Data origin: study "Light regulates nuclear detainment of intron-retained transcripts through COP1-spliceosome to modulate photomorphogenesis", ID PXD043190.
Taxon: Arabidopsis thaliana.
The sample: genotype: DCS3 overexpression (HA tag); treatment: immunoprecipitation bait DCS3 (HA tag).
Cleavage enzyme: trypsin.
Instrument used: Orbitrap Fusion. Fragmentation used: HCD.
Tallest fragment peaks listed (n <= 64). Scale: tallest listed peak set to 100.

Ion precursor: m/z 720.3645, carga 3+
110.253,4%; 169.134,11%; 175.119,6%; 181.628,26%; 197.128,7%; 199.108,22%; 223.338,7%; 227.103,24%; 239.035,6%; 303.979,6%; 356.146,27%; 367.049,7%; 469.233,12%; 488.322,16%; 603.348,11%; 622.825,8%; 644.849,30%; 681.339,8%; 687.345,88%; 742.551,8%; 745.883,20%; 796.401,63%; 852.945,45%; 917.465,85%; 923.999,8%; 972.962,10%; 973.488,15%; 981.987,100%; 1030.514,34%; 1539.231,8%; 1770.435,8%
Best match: VPEELTSDSLRDVDDISLR
Certainty: secure, 99%
Modifications: none
Chemical formula: C90H151N25O36
Theoretical neutral mass: 2158.0754 Da
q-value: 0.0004
Residues whose order the peaks leave open: S7-D8, S9-D14, I16-L18
Matched peaks: 175.12 [y1 +R], 488.32 [y4 +ISL], 603.35 [y5 +D], 644.85 [y11^2], 745.88 [y13^2 +SD], 796.40 [y14^2 +T], 852.95 [y15^2 +L], 917.47 [y16^2 +E], 981.99 [y17^2 +E], 1030.51 [y18^2 +P], 687.35 [y18^3], 197.13 [b2 +VP], 169.13 [a2], 199.11 [internal PE-CO], 227.10 [internal PE], 356.15 [internal PEE], 469.23 [internal PEEL]